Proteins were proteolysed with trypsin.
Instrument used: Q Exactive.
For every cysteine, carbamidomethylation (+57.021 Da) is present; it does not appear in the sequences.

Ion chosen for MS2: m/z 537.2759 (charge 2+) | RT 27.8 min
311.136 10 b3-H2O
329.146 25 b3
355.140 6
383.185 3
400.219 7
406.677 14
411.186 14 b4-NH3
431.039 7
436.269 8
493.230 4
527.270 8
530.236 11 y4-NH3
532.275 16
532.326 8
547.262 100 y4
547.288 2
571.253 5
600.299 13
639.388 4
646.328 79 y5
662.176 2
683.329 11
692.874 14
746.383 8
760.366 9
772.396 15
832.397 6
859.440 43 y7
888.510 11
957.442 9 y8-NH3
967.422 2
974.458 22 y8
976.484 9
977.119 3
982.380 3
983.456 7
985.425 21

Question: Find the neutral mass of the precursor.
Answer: The value is 1072.537 Da, the product of (m/z − 1.00728) and 2.

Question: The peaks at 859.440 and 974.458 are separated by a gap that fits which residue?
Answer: They sit 115.018 apart, and that matches aspartate (D) (residue mass 115.027).

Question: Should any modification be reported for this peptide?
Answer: Yes. To be listed: deamidation on N6.

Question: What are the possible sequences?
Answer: VDNVVN[Deamidated]WAR
Chance of being right: 85%

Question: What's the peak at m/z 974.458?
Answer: m/z 974.458, ion y8, the last 8 residues (DNVVNWAR), charge 1+.

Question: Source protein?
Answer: NADH:ubiquinone oxidoreductase subunit 10 (CHLRE_12g492300v5, Q6V9B0), residues 18 to 26.

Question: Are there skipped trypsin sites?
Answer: Zero missed sites.